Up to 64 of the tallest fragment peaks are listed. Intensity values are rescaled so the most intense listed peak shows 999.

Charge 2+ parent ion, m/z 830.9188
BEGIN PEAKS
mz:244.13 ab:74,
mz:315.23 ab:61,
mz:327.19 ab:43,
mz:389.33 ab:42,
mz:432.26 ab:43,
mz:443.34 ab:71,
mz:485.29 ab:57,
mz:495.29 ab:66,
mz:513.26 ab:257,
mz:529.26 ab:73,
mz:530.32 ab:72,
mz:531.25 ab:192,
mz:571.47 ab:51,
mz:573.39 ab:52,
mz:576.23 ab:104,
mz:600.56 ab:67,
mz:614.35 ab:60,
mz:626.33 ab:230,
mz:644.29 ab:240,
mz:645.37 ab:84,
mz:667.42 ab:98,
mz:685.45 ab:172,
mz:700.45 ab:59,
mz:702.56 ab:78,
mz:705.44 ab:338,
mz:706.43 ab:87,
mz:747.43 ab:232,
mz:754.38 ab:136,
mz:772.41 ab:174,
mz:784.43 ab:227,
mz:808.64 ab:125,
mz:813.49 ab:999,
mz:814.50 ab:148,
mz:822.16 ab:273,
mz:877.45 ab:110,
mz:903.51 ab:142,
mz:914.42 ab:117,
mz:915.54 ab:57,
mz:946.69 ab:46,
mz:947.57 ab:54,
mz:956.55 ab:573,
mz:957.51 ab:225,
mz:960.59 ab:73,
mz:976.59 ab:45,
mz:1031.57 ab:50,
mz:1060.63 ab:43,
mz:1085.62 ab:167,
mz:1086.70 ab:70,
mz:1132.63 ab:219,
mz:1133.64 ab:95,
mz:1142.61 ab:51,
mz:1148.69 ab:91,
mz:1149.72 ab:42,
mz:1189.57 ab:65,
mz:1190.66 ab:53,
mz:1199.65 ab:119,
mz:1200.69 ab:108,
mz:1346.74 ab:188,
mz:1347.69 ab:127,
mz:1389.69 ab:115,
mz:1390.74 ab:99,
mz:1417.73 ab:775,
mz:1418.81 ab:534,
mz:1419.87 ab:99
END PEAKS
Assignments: 244.13 y2, 315.23 y3, 485.29 a4, 495.29 b4-H2O, 513.26 b4, 614.35 b5, 667.42 b6-H2O, 685.45 b6, 705.44 y7, 706.43 y7 isotope, 784.43 b7, 813.49 a8, 822.16 precursor-H2O^2, 877.45 y9, 956.55 b9, 957.51 b9 isotope, 976.59 y10, 1085.62 b10, 1086.70 b10 isotope, 1142.61 b11, 1148.69 y12, 1149.72 y12 isotope, 1199.65 b12, 1200.69 b12 isotope, 1346.74 b13, 1347.69 b13 isotope, 1390.74 y14, 1417.73 b14, 1418.81 b14 isotope
Best hit: (+57.02)-RGLETAVGDEGGFAPK
Confidence: 0.60
Alternative assignments: RGLE(+57.02)TAVGDEGGFAPK, 0.05
Observed mass: 1659.823 Da

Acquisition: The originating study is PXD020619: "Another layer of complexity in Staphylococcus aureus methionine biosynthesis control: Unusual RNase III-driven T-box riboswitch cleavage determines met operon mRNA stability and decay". The specimen is from Staphylococcus aureus subsp. aureus str. Newman. Recorded for this sample: strain: Newman; material: cells; medium: chemically defined medium without methionine; treatment: methionine addition after methionine deprivation; dose: 10 mM methionine. Proteolysis was carried out with trypsin. The fragment scans are low resolution (about ±0.5 m/z).